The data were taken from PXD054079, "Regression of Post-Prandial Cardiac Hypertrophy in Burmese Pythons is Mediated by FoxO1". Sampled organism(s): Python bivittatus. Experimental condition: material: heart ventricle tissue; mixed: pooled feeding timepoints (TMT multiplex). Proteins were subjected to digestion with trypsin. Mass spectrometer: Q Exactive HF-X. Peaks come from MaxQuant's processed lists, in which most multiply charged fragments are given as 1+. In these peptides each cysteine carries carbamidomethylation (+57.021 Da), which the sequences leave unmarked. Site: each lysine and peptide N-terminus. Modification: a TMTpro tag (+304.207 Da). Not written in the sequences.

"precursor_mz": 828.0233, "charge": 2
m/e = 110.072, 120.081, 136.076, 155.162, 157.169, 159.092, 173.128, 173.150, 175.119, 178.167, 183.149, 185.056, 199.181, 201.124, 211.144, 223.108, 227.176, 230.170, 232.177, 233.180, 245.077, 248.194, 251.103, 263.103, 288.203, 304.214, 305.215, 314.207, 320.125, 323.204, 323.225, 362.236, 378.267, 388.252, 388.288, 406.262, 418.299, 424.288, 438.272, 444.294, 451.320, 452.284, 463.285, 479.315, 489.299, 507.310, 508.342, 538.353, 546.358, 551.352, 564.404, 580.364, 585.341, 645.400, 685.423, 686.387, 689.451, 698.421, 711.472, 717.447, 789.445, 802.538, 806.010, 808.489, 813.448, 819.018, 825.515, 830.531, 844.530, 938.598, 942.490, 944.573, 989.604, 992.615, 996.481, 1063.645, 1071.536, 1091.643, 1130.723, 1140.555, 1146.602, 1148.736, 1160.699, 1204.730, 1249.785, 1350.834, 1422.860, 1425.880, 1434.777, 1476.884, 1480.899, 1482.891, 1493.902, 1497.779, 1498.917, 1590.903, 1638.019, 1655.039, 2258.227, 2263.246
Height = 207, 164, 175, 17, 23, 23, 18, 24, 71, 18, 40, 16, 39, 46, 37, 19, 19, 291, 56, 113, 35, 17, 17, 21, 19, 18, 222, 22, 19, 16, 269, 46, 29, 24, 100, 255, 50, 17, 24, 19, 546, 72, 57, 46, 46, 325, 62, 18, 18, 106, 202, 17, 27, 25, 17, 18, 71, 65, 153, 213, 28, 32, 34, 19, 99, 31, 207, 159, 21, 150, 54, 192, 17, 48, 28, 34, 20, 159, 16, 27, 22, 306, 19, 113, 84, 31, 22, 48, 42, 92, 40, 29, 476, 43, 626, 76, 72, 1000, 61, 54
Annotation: 451.32: y1 | 564.40: y2 | 711.47: y3 | 825.52: y4 | 938.60: y5 | 1148.74: y7 | 1249.79: y8 | 406.26: b1 | 507.31: b2 | 717.45: b4 | 830.53: b5 | 944.57: b6 | 1091.64: b7 | 1204.73: b8 | 808.49: y4-17 | 489.30: b2-18 | 378.27: a1 | 479.32: a2 | 689.45: a4 | 802.54: a5 | 1063.65: a7 | 819.02: p-18^2+ | 1655.04: p | 438.27: internal-PLLN | 585.34: internal-PLLNF | 698.42: internal-PLLNFL | 120.08: immonium F | 305.22: whole tag
ID: TTPLLNFLK
Reliability: high
Mods: only the fixed ones | Formula: C66[13C]14H133N13[15N]4O19 | Bonds covered: 7 of 8 | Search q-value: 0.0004 | Protein match: Regulator of nonsense transcripts 3B (UPF3B, A0A9F3QUC7) | Species: Python bivittatus | Precursor neutral mass: 1654.032 Da